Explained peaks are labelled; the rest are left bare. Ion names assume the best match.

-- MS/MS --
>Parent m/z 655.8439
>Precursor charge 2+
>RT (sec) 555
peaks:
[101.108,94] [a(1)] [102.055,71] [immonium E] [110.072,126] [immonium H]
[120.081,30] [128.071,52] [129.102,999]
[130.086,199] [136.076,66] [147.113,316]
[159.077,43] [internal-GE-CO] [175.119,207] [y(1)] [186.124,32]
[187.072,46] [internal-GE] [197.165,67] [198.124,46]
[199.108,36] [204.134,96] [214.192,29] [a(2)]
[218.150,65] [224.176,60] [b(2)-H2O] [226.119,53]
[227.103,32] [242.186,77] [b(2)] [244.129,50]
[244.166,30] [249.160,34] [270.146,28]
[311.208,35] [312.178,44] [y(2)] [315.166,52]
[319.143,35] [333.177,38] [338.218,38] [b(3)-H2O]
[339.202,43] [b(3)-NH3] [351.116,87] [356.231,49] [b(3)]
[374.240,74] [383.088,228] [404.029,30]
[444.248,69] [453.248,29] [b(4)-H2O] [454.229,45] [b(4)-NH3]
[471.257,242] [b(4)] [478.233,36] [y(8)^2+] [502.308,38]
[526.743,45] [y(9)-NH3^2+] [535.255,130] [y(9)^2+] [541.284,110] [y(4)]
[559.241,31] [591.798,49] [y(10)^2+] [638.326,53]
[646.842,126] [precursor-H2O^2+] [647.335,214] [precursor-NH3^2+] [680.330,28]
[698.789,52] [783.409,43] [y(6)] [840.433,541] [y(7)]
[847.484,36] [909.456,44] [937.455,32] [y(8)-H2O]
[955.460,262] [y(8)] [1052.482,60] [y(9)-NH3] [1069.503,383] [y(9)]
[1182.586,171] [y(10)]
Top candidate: KLNN(+0.98)GEITQHR
P(correct): 99%
Modified residues: deamidation on N4 | Molecular formula: C54H91N19O19 | Theoretical neutral mass: 1309.6739 Da | Precursor mass error: -0.5 ppm | Neutral mass: 1309.673 Da | Residues whose order the peaks leave open: E6-I7, T8-Q9

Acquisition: The sample derives from Homo sapiens. Sample details: material: blood plasma; clinical group: obesity; extract: undepleted plasma digest. Spectra were acquired by HCD fragmentation.